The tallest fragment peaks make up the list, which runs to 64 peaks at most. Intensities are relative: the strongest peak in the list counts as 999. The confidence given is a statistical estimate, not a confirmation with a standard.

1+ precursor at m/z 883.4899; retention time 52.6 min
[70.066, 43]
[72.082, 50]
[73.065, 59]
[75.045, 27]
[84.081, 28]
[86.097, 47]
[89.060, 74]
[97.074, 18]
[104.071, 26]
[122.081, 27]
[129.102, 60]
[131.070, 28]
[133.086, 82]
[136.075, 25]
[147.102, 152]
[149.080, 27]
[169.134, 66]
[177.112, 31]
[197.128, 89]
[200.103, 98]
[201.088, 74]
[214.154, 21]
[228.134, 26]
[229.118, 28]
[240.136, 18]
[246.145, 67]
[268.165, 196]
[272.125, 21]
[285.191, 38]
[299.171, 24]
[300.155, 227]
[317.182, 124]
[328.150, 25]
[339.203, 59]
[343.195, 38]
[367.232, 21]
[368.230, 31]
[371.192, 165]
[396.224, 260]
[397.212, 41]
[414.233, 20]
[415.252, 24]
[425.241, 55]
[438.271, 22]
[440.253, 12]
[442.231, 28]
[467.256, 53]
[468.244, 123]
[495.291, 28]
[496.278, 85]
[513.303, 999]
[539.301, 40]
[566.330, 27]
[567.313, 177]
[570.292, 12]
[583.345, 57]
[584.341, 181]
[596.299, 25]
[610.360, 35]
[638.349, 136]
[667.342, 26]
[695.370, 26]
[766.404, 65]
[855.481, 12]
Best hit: AEVAPVAQV, probability 99%
PTMs: none
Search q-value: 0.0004
Taxon: Homo sapiens
Observed mass: 882.483 Da
Order not fixed by the main ion series: A1-E2
Assignments: Imm-P (70.066), Imm-V (72.082), internal PV-CO (169.134), internal PV (197.128), internal AQ (200.103), b2+ (201.088), y2-H2O+ (228.134), internal EV (229.118), y2+ (246.145), internal VAP (268.165), y3-H2O+ (299.171), b3+ (300.155), y3+ (317.182), internal APVA (339.203), a4+ (343.195), internal VAPV (367.232), b4+ (371.192), internal PVAQ (396.224), a5+ (440.253), b5+ (468.244), y5-NH3+ (496.278), y5+ (513.303), b6+ (567.313), y6+ (584.341), a7+ (610.360), b7+ (638.349), b8+ (766.404)

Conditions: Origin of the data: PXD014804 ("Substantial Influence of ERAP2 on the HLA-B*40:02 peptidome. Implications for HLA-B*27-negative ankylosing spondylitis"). The sample derives from Homo sapiens. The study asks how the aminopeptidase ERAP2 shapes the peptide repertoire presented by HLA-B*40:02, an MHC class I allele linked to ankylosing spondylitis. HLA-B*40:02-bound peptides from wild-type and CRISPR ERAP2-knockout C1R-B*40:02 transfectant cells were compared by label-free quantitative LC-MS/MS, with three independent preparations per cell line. Sample conditions: strain: HMy2.C1R transfected with HLA-B*40:02; material: B lymphoblastoid cells; extract: HLA class I-bound peptides (W6/32 immunoaffinity, acid elution). No protease step here; the peptides were measured undigested. How were the spectra acquired? On Q Exactive, using HCD.